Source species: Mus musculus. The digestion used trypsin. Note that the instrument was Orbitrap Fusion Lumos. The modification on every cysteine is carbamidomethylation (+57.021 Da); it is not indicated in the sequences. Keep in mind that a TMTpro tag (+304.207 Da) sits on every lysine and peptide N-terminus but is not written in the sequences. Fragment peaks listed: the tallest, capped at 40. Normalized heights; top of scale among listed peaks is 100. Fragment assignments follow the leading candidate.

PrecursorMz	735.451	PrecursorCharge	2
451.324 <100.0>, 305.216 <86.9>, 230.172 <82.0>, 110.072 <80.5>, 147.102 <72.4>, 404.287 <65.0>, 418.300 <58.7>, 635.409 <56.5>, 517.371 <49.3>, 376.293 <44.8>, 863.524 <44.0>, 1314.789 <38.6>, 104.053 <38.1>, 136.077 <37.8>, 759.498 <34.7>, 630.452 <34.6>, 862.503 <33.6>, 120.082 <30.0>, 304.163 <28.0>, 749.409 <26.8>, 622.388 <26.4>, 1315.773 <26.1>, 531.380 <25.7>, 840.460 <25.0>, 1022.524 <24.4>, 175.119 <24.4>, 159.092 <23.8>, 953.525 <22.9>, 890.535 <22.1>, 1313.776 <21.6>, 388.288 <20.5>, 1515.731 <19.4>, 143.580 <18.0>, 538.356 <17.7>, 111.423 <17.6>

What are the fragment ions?
451.32 (y1); 840.46 (y4); 953.53 (y5); 404.29 (b1); 517.37 (b2); 630.45 (b3); 759.50 (b4); 890.54 (b5); 376.29 (a1); 104.05 (imm. M); 305.22 (intact tag)

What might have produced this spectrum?
VLLEMEK, 0.99